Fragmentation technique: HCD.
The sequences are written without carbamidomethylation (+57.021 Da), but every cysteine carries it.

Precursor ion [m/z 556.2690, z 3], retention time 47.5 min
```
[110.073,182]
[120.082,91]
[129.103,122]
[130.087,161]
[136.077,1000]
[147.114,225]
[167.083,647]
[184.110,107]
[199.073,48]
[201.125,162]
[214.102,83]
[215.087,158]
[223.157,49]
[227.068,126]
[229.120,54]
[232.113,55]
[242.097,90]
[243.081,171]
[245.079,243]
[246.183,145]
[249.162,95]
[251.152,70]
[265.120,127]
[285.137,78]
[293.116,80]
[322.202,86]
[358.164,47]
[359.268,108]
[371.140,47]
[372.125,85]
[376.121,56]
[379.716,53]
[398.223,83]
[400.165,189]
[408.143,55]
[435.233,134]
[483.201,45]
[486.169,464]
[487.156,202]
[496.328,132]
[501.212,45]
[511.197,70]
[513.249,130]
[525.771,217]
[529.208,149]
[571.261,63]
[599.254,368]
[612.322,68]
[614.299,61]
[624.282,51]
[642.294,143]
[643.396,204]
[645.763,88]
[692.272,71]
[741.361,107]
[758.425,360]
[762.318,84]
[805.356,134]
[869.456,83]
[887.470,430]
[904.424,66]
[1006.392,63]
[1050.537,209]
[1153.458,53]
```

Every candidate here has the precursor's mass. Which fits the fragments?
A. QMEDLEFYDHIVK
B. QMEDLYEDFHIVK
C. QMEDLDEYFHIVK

QMEDLYEDFHIVK, listed as B. Matched b and y ions per candidate: 6 for A, 11 for B and 8 for C.

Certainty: very strong, 99%
Fragment matches:
| m/z | ion |
|---|---|
| 136.077 | imm(Y) |
| 486.169 | b(4)-H2O+ |
| 887.470 | y(7)+ |
| 599.254 | b(5)-H2O+ |
| 758.425 | y(6)+ |
| 245.079 | ED internal |
| 147.114 | y(1)+ |
| 525.771 | y(8)++ |
| 1050.537 | y(8)+ |
| 643.396 | y(5)+ |
| 487.156 | b(4)-NH3+ |
| 400.165 | DFH internal |
| 110.073 | imm(H) |
| 243.081 | b(2)-NH3+ |
| 201.125 | DL-CO internal |
| 130.087 | y(1)-NH3+ |
| 529.208 | EDFH internal |
| 246.183 | y(2)+ |
| 435.233 | y(7)-H2O++ |
| 496.328 | y(4)+ |
| 513.249 | DFHI internal |
| 265.120 | YE-CO internal |
| 227.068 | ED-H2O internal |
| 129.103 | y(1)-H2O+ |
| 359.268 | y(3)+ |
| 120.082 | imm(F) |
| 242.097 | b(2)-H2O+ |
| 645.763 | b(10)-H2O++ |
| 322.202 | y(5)++ |
| 372.125 | b(3)-NH3+ |
| 762.318 | b(6)-H2O+ |
| 869.456 | y(7)-H2O+ |
| 398.223 | FHI internal |
| 293.116 | YE internal |
| 285.137 | FH internal |
| 251.152 | HI internal |
| 1006.392 | b(8)-H2O+ |
| 376.121 | MED internal |
| 232.113 | a(2)+ |
| 408.143 | YED internal |
| 229.120 | DL internal |
| 379.716 | y(6)++ |
| 1153.458 | b(9)-H2O+ |
| 223.157 | HI-CO internal |
| 371.140 | b(3)-H2O+ |
| 358.164 | EDL internal |